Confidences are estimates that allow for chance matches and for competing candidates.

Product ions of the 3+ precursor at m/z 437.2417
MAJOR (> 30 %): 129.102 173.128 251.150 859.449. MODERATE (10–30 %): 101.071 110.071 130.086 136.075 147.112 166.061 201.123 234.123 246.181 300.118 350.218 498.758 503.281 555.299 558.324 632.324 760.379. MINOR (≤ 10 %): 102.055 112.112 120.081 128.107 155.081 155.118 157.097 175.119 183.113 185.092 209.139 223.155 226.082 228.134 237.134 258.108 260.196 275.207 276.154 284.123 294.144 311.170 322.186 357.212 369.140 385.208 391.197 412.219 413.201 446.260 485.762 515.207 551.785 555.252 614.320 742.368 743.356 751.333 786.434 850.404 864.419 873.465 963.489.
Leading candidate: TVIHVQEGAEVK
How sure: secure
Runners-up: none in contention
Modifications: none | Formula: C57H96N16O19 | Monoisotopic mass: 1308.7038 Da | Precursor mass error: -0.4 ppm | Bonds covered: 9 of 11 | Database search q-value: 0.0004 | Order not shown by the fragments: T1-V2, A9-E10
Peak identities: a2 at 173.128; internal IH at 251.150; y8 at 859.449; y1-18 at 129.102; y9^2 at 498.758; y1 at 147.112; immonium H at 110.071; internal VIH at 350.218; y1-17 at 130.086; y2 at 246.181; b2 at 201.123; y6 at 632.324; y10^2 at 555.299; y5 at 503.281; immonium Q at 101.071; y7 at 760.379; y4 at 446.260; y7-17 at 743.356; internal HV at 237.134; internal HV-28 at 209.139; internal IH-28 at 223.155; immonium E at 102.055; y3-18 at 357.212; b2-18 at 183.113; internal VQ at 228.134; internal QE at 258.108; y7-18 at 742.368

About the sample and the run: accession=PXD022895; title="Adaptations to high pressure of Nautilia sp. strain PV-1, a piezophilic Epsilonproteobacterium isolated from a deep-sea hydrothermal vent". Sample species: Nautilia sp. PV-1. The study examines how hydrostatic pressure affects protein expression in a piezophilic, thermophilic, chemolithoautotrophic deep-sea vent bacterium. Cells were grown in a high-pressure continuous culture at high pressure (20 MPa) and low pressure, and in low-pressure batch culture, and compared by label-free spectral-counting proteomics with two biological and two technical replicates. Recorded for this sample: strain: PV-1; material: cells; genome: NZ_CP026530. Proteins were proteolysed with trypsin. The instrument in this experiment was Q Exactive HF.